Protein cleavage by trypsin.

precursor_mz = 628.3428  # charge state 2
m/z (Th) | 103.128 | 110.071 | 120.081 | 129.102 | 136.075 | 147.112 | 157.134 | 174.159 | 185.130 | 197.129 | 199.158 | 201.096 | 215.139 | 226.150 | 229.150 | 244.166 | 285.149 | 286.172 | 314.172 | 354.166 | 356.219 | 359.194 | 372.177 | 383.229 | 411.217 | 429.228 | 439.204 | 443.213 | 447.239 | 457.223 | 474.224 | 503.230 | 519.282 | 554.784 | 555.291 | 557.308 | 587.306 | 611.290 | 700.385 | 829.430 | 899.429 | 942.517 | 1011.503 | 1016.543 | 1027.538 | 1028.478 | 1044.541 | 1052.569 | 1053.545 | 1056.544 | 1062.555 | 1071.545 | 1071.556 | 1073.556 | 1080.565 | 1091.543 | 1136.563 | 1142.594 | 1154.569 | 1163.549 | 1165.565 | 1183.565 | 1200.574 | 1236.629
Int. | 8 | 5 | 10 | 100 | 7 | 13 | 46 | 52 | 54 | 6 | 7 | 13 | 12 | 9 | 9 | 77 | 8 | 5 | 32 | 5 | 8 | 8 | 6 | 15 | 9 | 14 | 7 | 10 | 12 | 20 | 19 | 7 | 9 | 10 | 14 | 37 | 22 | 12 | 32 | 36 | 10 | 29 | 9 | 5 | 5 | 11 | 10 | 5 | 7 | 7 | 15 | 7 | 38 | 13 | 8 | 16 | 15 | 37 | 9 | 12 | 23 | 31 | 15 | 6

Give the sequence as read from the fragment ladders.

Charge 2+ and m/z 628.3428 put the neutral mass of the precursor at 1254.671 Da.

The y ions, taken from the C-terminus, build up from water plus a proton (19.018):
y1 147.112: +128.094 = K
y2 244.166: +97.054 = P
y3 359.194: +115.028 = D
y4 474.224: +115.030 = D
y5 587.306: +113.082 = L/I
y6 700.385: +113.079 = L/I
y7 829.430: +129.045 = E
y8 942.517: +113.087 = L/I
y9 1071.556: +129.039 = E
y10 1142.594: +71.038 = A
Interval from the last y ion to the full peptide (MH+): 113.08 = L/I

b series, reading in from the N-terminus, initial value a proton (1.007):
b2 185.130: +184.123 = a mass that would fit A + L/I
b3 314.172: +129.042 = E

The peptide in the match is IAELELLDDPK, at 1254.671 Da by calculation. Telling L from I takes more than these masses.

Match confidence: 99%
Peak assignments: 129.10: y1-H2O | 147.11: y1 | 157.13: a2 | 185.13: b2 | 244.17: y2 | 285.15: y5-H2O++ | 314.17: b3 | 354.17: int(ELE-H2O) | 356.22: int(LEL) | 359.19: y3 | 372.18: int(ELE) | 443.21: int(AELE) | 474.22: y4 | 587.31: y5 | 700.39: y6 | 829.43: y7 | 942.52: y8 | 1053.55: y9-H2O | 1071.56: y9 | 1142.59: y10